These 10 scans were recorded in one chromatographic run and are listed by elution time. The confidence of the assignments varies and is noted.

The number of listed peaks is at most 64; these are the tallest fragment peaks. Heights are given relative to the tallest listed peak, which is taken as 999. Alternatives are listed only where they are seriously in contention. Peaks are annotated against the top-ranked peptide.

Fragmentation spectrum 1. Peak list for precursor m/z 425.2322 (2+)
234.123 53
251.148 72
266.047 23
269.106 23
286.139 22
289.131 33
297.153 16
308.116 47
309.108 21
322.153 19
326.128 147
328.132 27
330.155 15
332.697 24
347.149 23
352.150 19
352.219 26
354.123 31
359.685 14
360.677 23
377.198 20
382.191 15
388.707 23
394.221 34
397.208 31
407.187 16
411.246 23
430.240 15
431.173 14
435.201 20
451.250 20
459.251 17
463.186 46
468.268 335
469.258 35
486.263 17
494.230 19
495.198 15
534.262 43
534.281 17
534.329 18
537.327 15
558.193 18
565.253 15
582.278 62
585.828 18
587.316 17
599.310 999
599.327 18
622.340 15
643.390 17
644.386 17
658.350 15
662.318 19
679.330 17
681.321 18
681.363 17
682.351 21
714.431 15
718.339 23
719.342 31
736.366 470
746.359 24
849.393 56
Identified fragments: b2 251.148 | HM internal 269.106 | HMG internal 326.128 | b3 382.191 | y3-NH3 394.221 | y3 411.246 | HMGH internal 463.186 | y4 468.268 | y5-NH3 582.278 | y5 599.310 | y6-NH3 719.342 | y6 736.366
Candidate peptides:
#1 IHMGHVR | 98%

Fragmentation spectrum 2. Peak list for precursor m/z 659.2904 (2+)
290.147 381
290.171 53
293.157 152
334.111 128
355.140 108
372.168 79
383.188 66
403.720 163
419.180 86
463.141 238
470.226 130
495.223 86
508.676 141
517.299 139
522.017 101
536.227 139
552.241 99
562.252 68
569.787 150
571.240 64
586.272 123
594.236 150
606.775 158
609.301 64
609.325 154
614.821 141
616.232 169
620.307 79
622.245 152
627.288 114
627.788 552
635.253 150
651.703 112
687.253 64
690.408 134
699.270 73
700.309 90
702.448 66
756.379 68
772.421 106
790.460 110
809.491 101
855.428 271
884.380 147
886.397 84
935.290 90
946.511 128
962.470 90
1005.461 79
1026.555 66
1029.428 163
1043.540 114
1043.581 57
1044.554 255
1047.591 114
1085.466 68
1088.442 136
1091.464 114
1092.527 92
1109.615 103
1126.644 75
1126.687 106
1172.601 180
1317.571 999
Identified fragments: y2 290.147 | b3 334.111 | b4 463.141 | p-CH4SO++ 627.288 | b6 699.270 | y7 855.428 | p 1317.571
Candidate peptides:
#1 DAM(+15.99)EVHISEDR | 90%

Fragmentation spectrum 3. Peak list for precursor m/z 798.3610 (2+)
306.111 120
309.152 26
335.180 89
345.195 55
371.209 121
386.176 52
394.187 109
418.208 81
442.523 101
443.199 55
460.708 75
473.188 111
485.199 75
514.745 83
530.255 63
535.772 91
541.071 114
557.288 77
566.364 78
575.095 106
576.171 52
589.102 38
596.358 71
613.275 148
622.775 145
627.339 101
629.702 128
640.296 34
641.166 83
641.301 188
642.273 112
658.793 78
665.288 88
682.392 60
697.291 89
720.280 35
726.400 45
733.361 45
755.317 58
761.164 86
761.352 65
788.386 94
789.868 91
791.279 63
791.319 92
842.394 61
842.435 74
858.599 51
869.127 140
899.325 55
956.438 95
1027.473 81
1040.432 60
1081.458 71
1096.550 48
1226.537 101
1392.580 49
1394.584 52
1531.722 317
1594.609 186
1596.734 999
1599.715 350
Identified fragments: y3 335.180 | y4-CH4SO 418.208 | b4 443.199 | y9++ 485.199 | b12-NH3++ 622.775 | b7 726.400 | y7 755.317 | b9 956.438 | b10 1027.473 | y10 1040.432 | b13 1392.580
Candidate peptides:
#1 NRGDIAVDDASM(+15.99)MKG | 60%
#2 NRGDIAVDDASMM(+15.99)KG | 25%

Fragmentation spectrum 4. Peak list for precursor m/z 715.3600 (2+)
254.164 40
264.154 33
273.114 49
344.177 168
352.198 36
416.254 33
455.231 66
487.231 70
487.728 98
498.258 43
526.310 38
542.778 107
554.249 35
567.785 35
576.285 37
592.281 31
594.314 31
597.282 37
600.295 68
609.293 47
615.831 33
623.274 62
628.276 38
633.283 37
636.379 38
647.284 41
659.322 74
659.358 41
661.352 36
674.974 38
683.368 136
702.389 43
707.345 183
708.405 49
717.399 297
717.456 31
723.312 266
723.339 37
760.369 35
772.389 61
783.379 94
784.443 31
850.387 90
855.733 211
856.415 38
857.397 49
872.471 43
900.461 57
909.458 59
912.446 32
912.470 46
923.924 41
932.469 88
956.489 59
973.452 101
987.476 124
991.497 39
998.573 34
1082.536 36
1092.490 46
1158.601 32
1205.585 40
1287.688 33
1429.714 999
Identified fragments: b3 344.177 | y8-CH4SO++ 455.231 | y8++ 487.231 | b5 594.314 | y6 723.312 | y8-CH4SO 909.458 | y8 973.452 | p 1429.714
Candidate peptides:
#1 TIEIHLTGNM(+15.99)ER | 90%

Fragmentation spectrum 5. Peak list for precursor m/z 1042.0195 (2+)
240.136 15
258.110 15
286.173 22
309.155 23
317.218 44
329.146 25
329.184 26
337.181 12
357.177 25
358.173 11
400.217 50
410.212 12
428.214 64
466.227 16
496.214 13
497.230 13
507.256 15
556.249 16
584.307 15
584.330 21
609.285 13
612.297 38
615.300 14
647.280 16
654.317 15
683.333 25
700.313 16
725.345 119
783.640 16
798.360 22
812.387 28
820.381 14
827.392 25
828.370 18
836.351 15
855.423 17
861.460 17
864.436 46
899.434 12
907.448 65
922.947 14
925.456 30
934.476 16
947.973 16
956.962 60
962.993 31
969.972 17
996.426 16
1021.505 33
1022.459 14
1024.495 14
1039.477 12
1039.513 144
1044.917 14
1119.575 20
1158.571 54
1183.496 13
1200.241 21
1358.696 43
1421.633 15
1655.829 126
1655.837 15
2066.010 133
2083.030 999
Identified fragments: APA internal 240.136 | AAD internal 258.110 | y3 317.218 | NDV internal 329.146 | a4 329.184 | b4 357.177 | a5 400.217 | b5 428.214 | b6-H2O 507.256 | PAESLN internal 612.297 | b8 725.345 | b9 812.387 | y17-NH3++ 855.423 | b10-H2O 907.448 | b10 925.456 | y19-H2O++ 947.973 | y19++ 956.962 | b11-H2O 1021.505 | b11-NH3 1022.459 | b11 1039.513 | y11 1158.571 | y13 1358.696 | b15-NH3 1421.633 | y16 1655.829 | p 2083.030
Candidate peptides:
#1 VAADAPAESLNPSNTNDVVAK | 90%

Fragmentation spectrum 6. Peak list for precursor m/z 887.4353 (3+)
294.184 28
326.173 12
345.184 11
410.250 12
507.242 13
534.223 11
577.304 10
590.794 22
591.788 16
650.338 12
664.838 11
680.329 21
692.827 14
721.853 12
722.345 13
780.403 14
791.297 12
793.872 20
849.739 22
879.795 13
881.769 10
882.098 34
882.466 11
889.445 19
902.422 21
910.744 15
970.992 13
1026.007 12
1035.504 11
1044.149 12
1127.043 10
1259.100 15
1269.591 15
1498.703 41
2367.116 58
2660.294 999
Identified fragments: y2 294.184 | b5-H2O 534.223 | b11++ 590.794 | y6 680.329 | b7 722.345 | y25+++ 849.739 | p-NH3+++ 881.769 | b21-NH3++ 1026.007 | b15 1498.703 | b24 2367.116 | p 2660.294
Candidate peptides:
#1 LGEHDGLAHLHFGGGSPNALSPSDFK | 60%

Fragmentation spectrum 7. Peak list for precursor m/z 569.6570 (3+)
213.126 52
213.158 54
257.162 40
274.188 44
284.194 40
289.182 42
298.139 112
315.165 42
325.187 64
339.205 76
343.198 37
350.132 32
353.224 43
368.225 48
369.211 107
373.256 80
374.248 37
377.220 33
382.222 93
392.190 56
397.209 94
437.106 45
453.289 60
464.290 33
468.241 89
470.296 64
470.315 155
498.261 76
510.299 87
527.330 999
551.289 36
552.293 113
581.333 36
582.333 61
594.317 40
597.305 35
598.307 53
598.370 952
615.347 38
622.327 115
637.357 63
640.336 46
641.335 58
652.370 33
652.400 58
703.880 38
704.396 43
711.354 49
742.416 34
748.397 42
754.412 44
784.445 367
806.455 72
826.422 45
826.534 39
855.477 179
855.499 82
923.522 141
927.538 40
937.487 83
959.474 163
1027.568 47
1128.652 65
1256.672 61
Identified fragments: b2 213.158 | y2-NH3 257.162 | y2 274.188 | b3 284.194 | PAE internal 298.139 | AGPV internal 325.187 | VTAA internal 343.198 | y3 373.256 | PAEV internal 397.209 | y4-NH3 453.289 | y4 470.315 | y5-NH3 510.299 | y5 527.330 | b6 581.333 | y6 598.370 | y14-NH3++ 703.880 | y7 784.445 | y8 855.477 | b10 923.522 | y10 1027.568
Candidate peptides:
#1 VIAPAEVTAAWAGPVVR | 99%

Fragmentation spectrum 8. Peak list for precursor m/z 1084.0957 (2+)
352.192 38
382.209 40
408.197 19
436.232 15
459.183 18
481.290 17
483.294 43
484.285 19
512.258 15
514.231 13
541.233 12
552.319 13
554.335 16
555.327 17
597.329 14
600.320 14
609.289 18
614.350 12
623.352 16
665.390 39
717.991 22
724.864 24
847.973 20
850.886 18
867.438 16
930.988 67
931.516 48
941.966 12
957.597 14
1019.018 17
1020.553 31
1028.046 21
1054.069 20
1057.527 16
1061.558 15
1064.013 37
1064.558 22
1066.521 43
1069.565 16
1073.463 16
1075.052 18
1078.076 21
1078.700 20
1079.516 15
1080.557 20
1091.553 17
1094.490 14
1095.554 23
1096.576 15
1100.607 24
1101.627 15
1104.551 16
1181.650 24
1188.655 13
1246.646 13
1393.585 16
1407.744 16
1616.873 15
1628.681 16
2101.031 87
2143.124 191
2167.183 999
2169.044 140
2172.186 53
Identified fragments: b4 382.209 | y5 483.294 | b6 552.319 | y6 554.335 | b7 665.390 | y21-NH3++ 1019.018 | y11 1101.627 | y12 1188.655 | p 2167.183
Candidate peptides:
#1 LPNGVALAQDSLVSTFAPAPAK | 90%

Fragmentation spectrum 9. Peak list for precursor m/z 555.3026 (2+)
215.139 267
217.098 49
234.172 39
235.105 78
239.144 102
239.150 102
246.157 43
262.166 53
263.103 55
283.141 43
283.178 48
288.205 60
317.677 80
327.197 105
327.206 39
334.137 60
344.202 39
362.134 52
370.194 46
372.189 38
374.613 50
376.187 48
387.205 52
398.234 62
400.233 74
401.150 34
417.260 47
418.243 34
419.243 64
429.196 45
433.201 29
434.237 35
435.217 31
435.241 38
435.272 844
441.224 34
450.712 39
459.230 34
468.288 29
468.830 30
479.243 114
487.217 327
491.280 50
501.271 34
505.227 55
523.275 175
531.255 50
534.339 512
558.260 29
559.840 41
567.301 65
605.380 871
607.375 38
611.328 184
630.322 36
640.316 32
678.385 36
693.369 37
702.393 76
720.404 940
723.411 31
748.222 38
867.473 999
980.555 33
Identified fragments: a2 215.139 | FD-CO internal 235.105 | FD internal 263.103 | y2 288.205 | FDA internal 334.137 | b3-H2O 372.189 | LFD internal 376.187 | y3-H2O 417.260 | y3-NH3 418.243 | y7++ 434.237 | y3 435.272 | b4-H2O 487.217 | b4 505.227 | y4 534.339 | b5-H2O 558.260 | y5 605.380 | y6-H2O 702.393 | y6 720.404 | y7 867.473 | y8 980.555
Candidate peptides:
#1 ELFDAVFLR | 99%

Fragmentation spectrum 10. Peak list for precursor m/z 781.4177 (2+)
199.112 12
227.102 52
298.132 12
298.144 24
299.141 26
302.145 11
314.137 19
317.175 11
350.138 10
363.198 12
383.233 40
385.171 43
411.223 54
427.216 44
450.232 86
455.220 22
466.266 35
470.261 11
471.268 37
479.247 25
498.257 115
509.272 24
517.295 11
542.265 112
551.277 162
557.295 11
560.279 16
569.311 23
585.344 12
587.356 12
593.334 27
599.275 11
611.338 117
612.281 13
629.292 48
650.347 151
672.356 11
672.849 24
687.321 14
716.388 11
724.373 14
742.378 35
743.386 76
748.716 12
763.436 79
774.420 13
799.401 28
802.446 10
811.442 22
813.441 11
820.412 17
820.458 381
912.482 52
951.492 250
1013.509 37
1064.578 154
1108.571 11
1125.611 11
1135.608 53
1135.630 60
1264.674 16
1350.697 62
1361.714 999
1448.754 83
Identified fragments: PE internal 227.102 | SPE internal 314.137 | y3 363.198 | SPEA internal 385.171 | PEAL internal 411.223 | b4 427.216 | y4 450.232 | a5 470.261 | b5 498.257 | PEALM internal 542.265 | y5 551.277 | b6-H2O 593.334 | b6 611.338 | y6 650.347 | y13-H2O++ 672.356 | y13-NH3++ 672.849 | b7-H2O 724.373 | b7 742.378 | y7 763.436 | b8 799.401 | y8-H2O 802.446 | y8 820.458 | b9 912.482 | y9 951.492 | y10 1064.578 | y11 1135.608 | y12 1264.674 | y13 1361.714 | y14 1448.754
Candidate peptides:
#1 LSPEALMGLVTSSTR | 99%

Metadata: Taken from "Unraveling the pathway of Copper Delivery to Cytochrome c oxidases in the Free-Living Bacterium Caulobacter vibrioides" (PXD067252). The specimen is from Caulobacter vibrioides NA1000. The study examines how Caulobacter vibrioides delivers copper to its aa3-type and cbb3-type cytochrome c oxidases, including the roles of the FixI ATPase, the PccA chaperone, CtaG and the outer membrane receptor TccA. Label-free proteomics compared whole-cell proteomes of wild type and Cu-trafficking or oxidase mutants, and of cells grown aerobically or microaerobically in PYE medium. Digestion was done with trypsin. Run on timsTOF Pro.